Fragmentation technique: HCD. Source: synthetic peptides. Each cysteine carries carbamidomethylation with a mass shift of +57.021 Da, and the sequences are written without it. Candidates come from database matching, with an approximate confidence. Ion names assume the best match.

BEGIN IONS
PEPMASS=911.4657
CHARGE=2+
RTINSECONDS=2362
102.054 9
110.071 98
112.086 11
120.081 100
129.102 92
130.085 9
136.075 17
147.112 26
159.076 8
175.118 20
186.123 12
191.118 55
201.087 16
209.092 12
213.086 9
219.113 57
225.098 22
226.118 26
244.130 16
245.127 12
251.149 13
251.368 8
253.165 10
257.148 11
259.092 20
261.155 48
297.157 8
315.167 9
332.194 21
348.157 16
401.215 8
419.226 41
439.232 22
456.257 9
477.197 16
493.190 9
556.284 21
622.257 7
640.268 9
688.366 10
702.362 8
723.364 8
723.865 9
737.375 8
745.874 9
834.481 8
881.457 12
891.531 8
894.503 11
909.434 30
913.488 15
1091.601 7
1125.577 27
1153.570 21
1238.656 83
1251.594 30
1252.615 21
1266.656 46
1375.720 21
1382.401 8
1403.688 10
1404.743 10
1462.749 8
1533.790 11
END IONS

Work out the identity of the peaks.
147.112: y1 +K, 261.155: y2 +N, 332.194: y3 +A, 419.226: y4 +S, 556.284: y5 +H, 913.488: y8 +PFL, 219.113: b2 +FA, 348.157: b3 +E, 477.197: b4 +E, 640.268: b5 +Y, 909.434: b7 +LR, 1153.570: b9 +PF, 1266.656: b10 +L, 1403.688: b11 +H, 702.362: b11^2+, 745.874: b12^2+ +S, 129.102: y1-H2O, 130.085: y1-NH3, 244.130: y2-NH3, 315.167: y3-NH3, 401.215: y4-H2O, 622.257: b5-H2O, 191.118: a2, 881.457: a7, 1125.577: a9, 1238.656: a10, 1375.720: a11, 159.076: internal SA, 201.087: internal AE, 225.098: internal HS, 245.127: internal PF, 251.149: internal LH, 259.092: internal EE, 493.190: internal AEEY, 102.054: Imm-E, 110.071: Imm-H, 112.086: Imm-R-NH3, 120.081: Imm-F, 136.075: Imm-Y

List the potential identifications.
1) FAEEYLRPFLHSANK, probability 99%

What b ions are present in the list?
b2, b3, b4, b5, b7, b9, b10, b11 and b12.

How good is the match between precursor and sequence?
The mass error is -2.3 ppm, as the calculated m/z is 911.4678.

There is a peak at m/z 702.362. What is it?
m/z 702.362 = b11^2+; the first 11 residues (FAEEYLRPFLH), charge 2+.